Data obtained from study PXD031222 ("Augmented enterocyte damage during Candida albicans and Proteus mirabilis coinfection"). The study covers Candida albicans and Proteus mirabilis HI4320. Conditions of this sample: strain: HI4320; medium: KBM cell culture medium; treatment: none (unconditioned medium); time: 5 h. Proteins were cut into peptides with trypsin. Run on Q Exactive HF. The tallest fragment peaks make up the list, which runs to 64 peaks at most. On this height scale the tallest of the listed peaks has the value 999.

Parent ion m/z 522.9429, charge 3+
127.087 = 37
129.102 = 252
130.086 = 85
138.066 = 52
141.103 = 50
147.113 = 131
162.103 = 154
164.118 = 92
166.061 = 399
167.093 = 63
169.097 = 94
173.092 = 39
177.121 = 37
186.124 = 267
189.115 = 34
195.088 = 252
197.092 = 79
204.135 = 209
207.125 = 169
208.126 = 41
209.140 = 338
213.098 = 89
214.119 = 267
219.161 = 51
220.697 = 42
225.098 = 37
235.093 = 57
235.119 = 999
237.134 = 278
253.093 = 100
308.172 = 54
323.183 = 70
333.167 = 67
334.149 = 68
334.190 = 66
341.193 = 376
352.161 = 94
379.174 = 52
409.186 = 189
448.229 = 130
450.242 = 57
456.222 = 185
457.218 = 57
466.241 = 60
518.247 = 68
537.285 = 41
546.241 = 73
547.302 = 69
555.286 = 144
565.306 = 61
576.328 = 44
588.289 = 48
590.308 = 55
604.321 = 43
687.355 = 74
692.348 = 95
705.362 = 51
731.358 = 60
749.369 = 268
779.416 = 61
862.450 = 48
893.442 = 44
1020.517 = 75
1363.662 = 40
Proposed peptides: {"PHVNVGTIGHVDHGK": 0.90}
Modified residues: none
Calculated monoisotopic mass: 1565.8063 Da
Error: +0.4 ppm
Share of listed intensity explained: 73%
Bond coverage: 13 of 14
Order taken from the database: P1-H2
Fragment matches:
127.087 = 37 <?>
129.102 = 252 <y1-H2O>
130.086 = 85 <y1-NH3>
138.066 = 52 <?>
141.103 = 50 <?>
147.113 = 131 <y1>
162.103 = 154 <?>
164.118 = 92 <?>
166.061 = 399 <?>
167.093 = 63 <int GH-CO>
169.097 = 94 <?>
173.092 = 39 <?>
177.121 = 37 <?>
186.124 = 267 <y2-H2O>
189.115 = 34 <?>
195.088 = 252 <int GH>
197.092 = 79 <?>
204.135 = 209 <y2>
207.125 = 169 <a2>
208.126 = 41 <a2 isotope>
209.140 = 338 <int HV-CO>
213.098 = 89 <?>
214.119 = 267 <int VN>
219.161 = 51 <?>
220.697 = 42 <?>
225.098 = 37 <int DH-CO>
235.093 = 57 <?>
235.119 = 999 <b2>
237.134 = 278 <int HV>
253.093 = 100 <int DH>
308.172 = 54 <int IGH>
323.183 = 70 <y3-H2O>
333.167 = 67 <?>
334.149 = 68 <?>
334.190 = 66 <b3>
341.193 = 376 <y3>
352.161 = 94 <int HVD>
379.174 = 52 <?>
409.186 = 189 <int GHVD>
448.229 = 130 <b4>
450.242 = 57 <?>
456.222 = 185 <y4>
457.218 = 57 <?>
466.241 = 60 <?>
518.247 = 68 <?>
537.285 = 41 <y5-H2O>
546.241 = 73 <?>
547.302 = 69 <b5>
555.286 = 144 <y5>
565.306 = 61 <?>
576.328 = 44 <a6>
588.289 = 48 <?>
590.308 = 55 <?>
604.321 = 43 <b6>
687.355 = 74 <b7-H2O>
692.348 = 95 <y6>
705.362 = 51 <b7>
731.358 = 60 <y7-H2O>
749.369 = 268 <y7>
779.416 = 61 <?>
862.450 = 48 <y8>
893.442 = 44 <?>
1020.517 = 75 <y10>
1363.662 = 40 <b13>